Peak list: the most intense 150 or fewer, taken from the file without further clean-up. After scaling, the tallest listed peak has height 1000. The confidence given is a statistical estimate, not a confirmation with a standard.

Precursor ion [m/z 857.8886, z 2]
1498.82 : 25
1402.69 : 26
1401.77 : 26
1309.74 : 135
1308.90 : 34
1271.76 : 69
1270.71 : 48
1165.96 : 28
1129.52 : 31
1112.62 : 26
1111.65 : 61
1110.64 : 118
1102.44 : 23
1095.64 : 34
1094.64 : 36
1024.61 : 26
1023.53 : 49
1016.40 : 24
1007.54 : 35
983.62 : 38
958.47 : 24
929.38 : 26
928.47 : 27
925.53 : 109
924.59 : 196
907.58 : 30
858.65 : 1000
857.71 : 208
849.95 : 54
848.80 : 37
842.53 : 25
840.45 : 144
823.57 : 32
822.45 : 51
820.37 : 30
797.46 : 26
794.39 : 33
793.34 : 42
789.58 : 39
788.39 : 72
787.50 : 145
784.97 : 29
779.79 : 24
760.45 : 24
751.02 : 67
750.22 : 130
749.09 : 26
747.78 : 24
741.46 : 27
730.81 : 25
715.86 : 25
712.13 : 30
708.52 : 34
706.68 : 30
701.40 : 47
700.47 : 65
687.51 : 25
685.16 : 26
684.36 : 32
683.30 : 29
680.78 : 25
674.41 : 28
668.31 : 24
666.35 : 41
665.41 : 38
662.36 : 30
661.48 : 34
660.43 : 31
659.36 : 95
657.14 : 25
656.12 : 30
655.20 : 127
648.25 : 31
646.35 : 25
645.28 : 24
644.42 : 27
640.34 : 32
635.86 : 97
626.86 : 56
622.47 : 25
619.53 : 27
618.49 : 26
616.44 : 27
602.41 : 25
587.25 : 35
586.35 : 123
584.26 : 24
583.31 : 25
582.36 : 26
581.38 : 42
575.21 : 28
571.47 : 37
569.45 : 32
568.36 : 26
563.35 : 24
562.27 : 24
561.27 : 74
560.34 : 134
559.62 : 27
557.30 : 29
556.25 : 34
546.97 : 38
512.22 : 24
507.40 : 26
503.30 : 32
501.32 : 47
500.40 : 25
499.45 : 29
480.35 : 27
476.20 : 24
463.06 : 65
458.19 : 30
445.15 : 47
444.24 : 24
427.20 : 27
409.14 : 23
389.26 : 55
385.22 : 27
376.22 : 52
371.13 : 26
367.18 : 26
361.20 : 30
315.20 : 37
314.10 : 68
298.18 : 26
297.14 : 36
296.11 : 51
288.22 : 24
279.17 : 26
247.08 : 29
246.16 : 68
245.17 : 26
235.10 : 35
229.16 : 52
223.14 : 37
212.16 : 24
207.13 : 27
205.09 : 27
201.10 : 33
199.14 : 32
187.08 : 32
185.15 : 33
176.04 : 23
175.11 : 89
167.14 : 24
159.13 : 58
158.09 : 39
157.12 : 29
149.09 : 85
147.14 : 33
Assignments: y9 at 924.59; y8 at 787.50; y14++ at 750.22; y6 at 586.35; y11 at 1110.64; y9 isotope at 925.53; y12++ at 635.86; y1 at 175.11; y8 isotope at 788.39; b3 at 314.10; y9++ at 463.06; y7 at 700.47; y11 isotope at 1111.65; y4 at 376.22; b3-H2O at 296.11; y10 at 1023.53; y12 at 1270.71; b4 at 445.15; b2-H2O at 199.14; b10 at 1129.52; b8 at 928.47; b4-H2O at 427.20; y2-NH3 at 245.17; y13 isotope at 1402.69; y6-H2O at 568.36; y10 isotope at 1024.61; y13 at 1401.77; y14 at 1498.82
Hits:
#1 (+42.01)-SSPMC(+57.02)SVHSNPLGGSR (0.99)
Modifications: acetylation on the N-terminus and carbamidomethylation on C5; Elemental formula: C68H111N23O25S2; Precursor error: +3.7 ppm; Matched intensity: 25%; Bond coverage: 11 of 15; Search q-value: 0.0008; Protein match: EFHB C-terminal EF-hand domain-containing protein (Tb11.01.1850, Q383S0); Location: 2-17; Taxon: Trypanosoma brucei; Observed mass: 1713.763 Da; Stretches of unproven order: S1-S2, P11-L12, G13-S15

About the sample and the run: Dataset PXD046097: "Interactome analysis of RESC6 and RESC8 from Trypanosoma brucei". Source organism: Trypanosoma brucei. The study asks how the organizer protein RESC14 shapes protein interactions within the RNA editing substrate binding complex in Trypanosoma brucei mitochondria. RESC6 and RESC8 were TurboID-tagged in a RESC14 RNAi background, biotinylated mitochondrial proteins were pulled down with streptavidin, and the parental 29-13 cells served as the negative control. Conditions of this sample: strain: procyclic form 29-13; material: mitochondrial extract; extract: streptavidin pulldown of biotinylated proteins; genotype: RESC8-TurboID, RESC14 RNAi. The protease here was trypsin. The instrument was Orbitrap Fusion Lumos, and the fragmentation method was HCD. MS2 resolution: low (0.5 m/z tolerance).